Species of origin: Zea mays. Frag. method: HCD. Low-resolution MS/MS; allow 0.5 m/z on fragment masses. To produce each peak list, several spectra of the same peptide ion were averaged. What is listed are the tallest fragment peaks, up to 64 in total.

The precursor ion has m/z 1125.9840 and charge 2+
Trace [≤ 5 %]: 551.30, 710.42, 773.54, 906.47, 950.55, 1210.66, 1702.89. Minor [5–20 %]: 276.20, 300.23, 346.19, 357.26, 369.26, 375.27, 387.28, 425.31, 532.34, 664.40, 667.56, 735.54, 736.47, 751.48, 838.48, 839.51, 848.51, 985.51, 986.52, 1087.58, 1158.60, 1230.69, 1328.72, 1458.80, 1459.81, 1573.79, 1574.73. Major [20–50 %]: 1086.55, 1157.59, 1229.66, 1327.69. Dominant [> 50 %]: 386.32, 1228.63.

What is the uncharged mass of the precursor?
Taking the proton mass 1.00728 off the m/z and then multiplying by 2 gives 2249.953 Da.

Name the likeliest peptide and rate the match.
GSEEFQDMVAATFSSYDPNR 0.99

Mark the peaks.
y3 386.32
y11 1228.63
y11 M+1 1229.66
y10 1157.59
y9 1086.55
y12 1327.69
y3 M+1 387.28
y10 M+1 1158.60
y12 M+1 1328.72
y7 838.48
y8 985.51
y14 1573.79
y9 M+1 1087.58
y3-NH3 369.26
y13 1458.80
y6 751.48
y14 M+1 1574.73
y8 M+1 986.52
y13 M+1 1459.81
b5-H2O 532.34
y7 M+1 839.51
y5 664.40
a4 375.27
y11-H2O 1210.66
b8-H2O 906.47

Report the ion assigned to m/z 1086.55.
m/z 1086.55 is labelled y9, which refers to the last 9 residues (TFSSYDPNR), charge 1+.

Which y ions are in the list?
y3, y5, y6, y7, y8, y9, y10, y11, y12, y13 and y14.